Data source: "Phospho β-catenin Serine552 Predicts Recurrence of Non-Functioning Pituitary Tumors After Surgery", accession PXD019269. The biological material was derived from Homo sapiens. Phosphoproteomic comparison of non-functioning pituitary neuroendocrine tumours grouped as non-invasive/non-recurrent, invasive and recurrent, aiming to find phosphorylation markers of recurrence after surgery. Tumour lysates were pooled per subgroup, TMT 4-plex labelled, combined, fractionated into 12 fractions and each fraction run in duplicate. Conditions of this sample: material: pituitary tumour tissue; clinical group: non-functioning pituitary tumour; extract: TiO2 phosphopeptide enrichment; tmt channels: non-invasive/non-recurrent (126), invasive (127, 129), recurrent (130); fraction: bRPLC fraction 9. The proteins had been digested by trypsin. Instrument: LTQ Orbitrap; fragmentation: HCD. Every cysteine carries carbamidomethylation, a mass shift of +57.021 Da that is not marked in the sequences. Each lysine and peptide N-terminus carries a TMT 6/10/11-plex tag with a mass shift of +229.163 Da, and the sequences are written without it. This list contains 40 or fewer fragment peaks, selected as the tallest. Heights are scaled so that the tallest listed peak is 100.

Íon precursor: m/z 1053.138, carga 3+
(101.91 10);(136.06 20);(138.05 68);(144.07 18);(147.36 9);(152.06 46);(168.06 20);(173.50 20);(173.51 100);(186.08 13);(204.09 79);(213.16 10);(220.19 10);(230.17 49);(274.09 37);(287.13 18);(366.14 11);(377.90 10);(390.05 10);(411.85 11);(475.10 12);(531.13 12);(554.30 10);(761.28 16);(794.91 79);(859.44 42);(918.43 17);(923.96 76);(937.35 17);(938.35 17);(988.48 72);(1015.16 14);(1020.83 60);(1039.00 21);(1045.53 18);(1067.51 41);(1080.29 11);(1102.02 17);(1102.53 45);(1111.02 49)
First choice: EKLQEEGGGSDEEETGSPSEDGM[Oxidation]QSA
ID confidence: 0.75
Also possible: EKLQEEGGGSDEEETGSP[Oxidation]SEDGMQSA [0.15]
Same sequence; the site is what is uncertain.
Protein: Periodic tryptophan protein 1 homolog (PWP1, Q13610); Species: Homo sapiens; Precursor neutral mass: 3156.392 Da
Interpreted peaks (best match):
  230.17 intact tag
  287.13 y3-H2O
  794.91 b11²⁺
  859.44 b12²⁺
  923.96 b13²⁺
  937.35 y9
  938.35 y9 13C
  988.48 b14²⁺
  1039.00 b15²⁺
  1067.51 b16²⁺
  1102.02 b17-H2O²⁺
  1102.53 b17-NH3²⁺
  1111.02 b17²⁺